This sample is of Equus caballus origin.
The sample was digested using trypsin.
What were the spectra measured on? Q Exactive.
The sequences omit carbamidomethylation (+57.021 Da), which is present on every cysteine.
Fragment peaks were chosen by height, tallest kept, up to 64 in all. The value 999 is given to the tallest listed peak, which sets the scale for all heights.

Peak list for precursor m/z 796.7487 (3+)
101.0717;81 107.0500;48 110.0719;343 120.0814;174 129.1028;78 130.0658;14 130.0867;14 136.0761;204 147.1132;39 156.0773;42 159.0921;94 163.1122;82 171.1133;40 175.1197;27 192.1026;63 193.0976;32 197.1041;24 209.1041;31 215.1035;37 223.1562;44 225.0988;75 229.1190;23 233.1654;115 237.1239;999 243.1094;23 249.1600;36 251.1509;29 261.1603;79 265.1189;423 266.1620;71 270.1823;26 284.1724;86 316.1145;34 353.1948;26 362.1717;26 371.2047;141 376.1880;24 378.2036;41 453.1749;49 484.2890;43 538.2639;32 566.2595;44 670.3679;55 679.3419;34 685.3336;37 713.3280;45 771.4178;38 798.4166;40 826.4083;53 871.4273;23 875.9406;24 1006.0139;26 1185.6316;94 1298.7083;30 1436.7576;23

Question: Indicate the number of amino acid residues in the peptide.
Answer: Residue count: 20.

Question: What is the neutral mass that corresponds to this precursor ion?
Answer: 2387.224 Da, which is the difference m/z − 1.00728 multiplied by 3.

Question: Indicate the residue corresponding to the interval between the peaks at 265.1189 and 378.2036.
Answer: The two peaks differ by 113.0847; this matches leucine or isoleucine (L/I), residue mass 113.0841.

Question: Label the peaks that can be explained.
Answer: 147.11 [y1 +K]; 284.17 [y2 +H]; 371.20 [y3 +S]; 484.29 [y4 +L]; 670.37 [y5 +W]; 771.42 [y6 +T]; 1185.63 [y10]; 1298.71 [y11 +I]; 875.94 [y15^2+]; 1006.01 [y17^2+ +FI]; 265.12 [b2 +TY]; 378.20 [b3 +I]; 129.10 [y1-H2O]; 130.09 [y1-NH3]; 266.16 [y2-H2O]; 353.19 [y3-H2O]; 237.12 [a2]; 197.10 [int(SH-CO)]; 209.10 [int(AH)]; 223.16 [int(HI-CO)]; 225.10 [int(SH)]; 229.12 [int(ID)]; 233.17 [int(IF-CO)]; 251.15 [int(HI)]; 261.16 [int(IF)]; 316.11 [int(DEA)]; 376.19 [int(FID)]; 453.17 [int(DEAH)]; 110.07 [imm. H]; 120.08 [imm. F]; 136.08 [imm. Y]; 159.09 [imm. W]

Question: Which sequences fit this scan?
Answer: TYIFIDEAHITEALTWLSHK
Posterior probability: 0.99
Could also be: n/a

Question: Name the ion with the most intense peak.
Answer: The annotation at m/z 237.1239 is a2, which stands for the first 2 residues (TY), charge 1+, minus CO.

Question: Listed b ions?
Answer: b2 and b3.